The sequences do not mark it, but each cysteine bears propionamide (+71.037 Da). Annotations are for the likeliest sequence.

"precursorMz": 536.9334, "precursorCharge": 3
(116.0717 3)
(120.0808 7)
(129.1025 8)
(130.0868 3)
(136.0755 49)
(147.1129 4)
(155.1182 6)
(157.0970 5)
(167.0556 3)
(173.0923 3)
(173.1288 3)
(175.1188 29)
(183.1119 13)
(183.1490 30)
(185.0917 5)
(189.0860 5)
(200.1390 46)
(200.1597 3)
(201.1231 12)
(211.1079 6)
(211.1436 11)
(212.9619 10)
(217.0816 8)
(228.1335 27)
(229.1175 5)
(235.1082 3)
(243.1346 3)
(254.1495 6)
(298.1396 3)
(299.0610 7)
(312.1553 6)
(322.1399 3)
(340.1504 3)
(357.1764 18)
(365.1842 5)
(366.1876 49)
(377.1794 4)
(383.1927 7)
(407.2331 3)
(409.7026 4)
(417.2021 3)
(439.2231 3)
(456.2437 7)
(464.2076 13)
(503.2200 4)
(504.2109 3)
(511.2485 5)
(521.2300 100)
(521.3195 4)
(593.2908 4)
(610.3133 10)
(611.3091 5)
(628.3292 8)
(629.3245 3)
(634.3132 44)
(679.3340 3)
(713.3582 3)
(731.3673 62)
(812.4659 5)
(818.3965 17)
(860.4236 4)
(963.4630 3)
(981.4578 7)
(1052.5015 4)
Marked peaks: 175.1188 y1; 377.1794 y3; 464.2076 y4; 521.2300 y5; 634.3132 y6; 731.3673 y7; 366.1876 y7²⁺; 818.3965 y8; 409.7026 y8²⁺; 981.4578 y9; 1052.5015 y10; 228.1335 b2; 357.1764 b3; 456.2437 b4; 628.3292 b6; 503.2200 y5-H2O; 713.3582 y7-H2O; 211.1079 b2-NH3; 340.1504 b3-NH3; 610.3133 b6-H2O; 200.1390 a2; 157.0970 int(SP-CO); 173.0923 int(TA); 173.1288 int(VT-CO); 183.1119 int(VT-H2O); 183.1490 int(PL-CO); 185.0917 int(SP); 201.1231 int(VT); 211.1436 int(PL); 229.1175 int(EV); 235.1082 int(AY); 243.1346 int(LE); 322.1399 int(AYS); 136.0755 imm Y
Proposed sequence: NLEVTAYSPLGSSDR (high)
Precursor error: -0.5 ppm | Intensity explained: 81% | Bond coverage: 12 of 14 | From protein: Aldo-keto reductase family 1 member A1 (AKR1A1, Q3ZCJ2) | Protein positions: 204-218 | Species: Bos taurus | Residues whose order the peaks leave open: N1-L2, S13-D14

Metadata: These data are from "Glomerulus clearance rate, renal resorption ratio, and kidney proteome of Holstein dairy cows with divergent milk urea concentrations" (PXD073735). The biological material was derived from Bos taurus. Sample conditions: strain: German Holstein; material: kidney cortex and medulla; medium: total mixed ration, 15% crude protein. enzyme=trypsin. The peptides were measured on Q Exactive HF.